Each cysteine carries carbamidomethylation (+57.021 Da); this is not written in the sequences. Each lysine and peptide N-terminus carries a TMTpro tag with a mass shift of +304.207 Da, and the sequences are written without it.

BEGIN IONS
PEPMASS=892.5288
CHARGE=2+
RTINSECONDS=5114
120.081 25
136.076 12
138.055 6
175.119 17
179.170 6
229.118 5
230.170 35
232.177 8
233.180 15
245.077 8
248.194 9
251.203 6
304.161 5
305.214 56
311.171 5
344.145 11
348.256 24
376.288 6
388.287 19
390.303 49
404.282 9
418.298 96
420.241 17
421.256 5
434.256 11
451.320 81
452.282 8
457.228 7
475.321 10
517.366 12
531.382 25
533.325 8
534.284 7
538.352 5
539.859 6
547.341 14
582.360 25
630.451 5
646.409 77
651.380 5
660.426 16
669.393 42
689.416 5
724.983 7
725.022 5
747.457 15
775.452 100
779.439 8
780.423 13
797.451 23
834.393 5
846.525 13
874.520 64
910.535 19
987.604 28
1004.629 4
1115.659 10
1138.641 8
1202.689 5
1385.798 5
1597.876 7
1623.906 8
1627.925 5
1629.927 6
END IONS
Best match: LLDEVIQSMK 99%
Mods: only the fixed ones | Molecular formula: C67[13C]14H140N14[15N]4O23S | Calculated monoisotopic mass: 1783.0411 Da | Matched intensity: 67% | Bond coverage: 9 of 9 | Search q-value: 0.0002 | Residues whose order the peaks leave open: none
Fragment ions:
b4	775.452
b1	418.298
y1	451.320
b3	646.409
b5	874.520
whole tag	305.214
a1	390.303
y3	669.393
b6	987.604
y2	582.360
b2	531.382
y4	797.451
y5	910.535
a4	747.457
y4-NH3	780.423
a5	846.525
int DEV	344.145
b7	1115.659
y4-H2O	779.439
int DE	245.077
y7	1138.641
int LDEV	457.228
b8	1202.689
y3-H2O	651.380
int LD	229.118

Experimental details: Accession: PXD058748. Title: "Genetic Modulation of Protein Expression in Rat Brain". The sample was obtained from Rattus norvegicus. The sample: material: whole brain. Peptides were produced with trypsin as the protease. Spectra were recorded on Orbitrap Fusion using HCD fragmentation.